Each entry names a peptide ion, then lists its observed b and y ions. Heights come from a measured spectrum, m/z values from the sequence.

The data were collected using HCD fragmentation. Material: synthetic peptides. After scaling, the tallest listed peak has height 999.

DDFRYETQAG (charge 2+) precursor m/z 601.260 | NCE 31
826.337; 999 b6
1055.443; 829 b8
147.076; 809 y2
927.384; 619 b7
231.061; 350 b2
464.196; 340 b7++
534.231; 260 b4
697.294; 240 b5
413.672; 170 b6++
563.744; 160 b9++
275.135; 100 y3
528.225; 100 b8++
824.390; 60 y7
376.183; 50 y4
971.458; 40 y8
378.130; 30 b3
505.225; 30 y5

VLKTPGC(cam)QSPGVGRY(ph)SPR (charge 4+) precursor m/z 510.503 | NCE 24
609.617; 999 y16+++
647.312; 539 y17+++
534.753; 460 y9++
578.269; 230 y10++
799.351; 170 y14++
533.236; 120 y14+++
213.160; 90 b2
356.838; 80 y9+++
566.919; 80 y15+++
849.875; 70 y15++
486.253; 60 b9++
442.737; 40 b8++
642.298; 40 y11++
385.848; 30 y10+++
378.707; 20 b7++
481.878; 20 y12+++
722.314; 20 y12++
750.824; 20 y13++
756.407; 20 b7
442.302; 10 b4

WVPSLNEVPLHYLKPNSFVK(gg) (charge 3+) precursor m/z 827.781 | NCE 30
1098.594; 999 y18++
261.156; 470 y1
828.467; 340 y13++
286.155; 310 b2
805.420; 270 y6
360.224; 210 y2
1050.068; 180 y17++
1556.858; 180 y12
950.010; 140 y15++
778.933; 120 y12++
933.515; 120 y7
1006.552; 110 y16++
1209.663; 90 y9
1046.599; 80 y8
673.864; 50 y10++
892.988; 40 y14++
1346.722; 40 y10
507.293; 30 y3
594.325; 30 y4

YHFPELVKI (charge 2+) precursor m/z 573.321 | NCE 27
301.130; 999 b2
845.513; 599 y7
260.197; 559 y2
448.198; 549 b3
886.446; 490 b7
698.445; 450 y6
787.377; 240 b6
491.790; 230 y8++
132.102; 100 y1
674.293; 80 b5

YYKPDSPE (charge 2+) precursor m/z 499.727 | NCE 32
245.113; 999 y2
672.320; 609 y6
754.341; 370 b6
544.225; 320 y5
835.383; 260 y7
332.145; 150 y3
327.134; 80 b2
148.060; 40 y1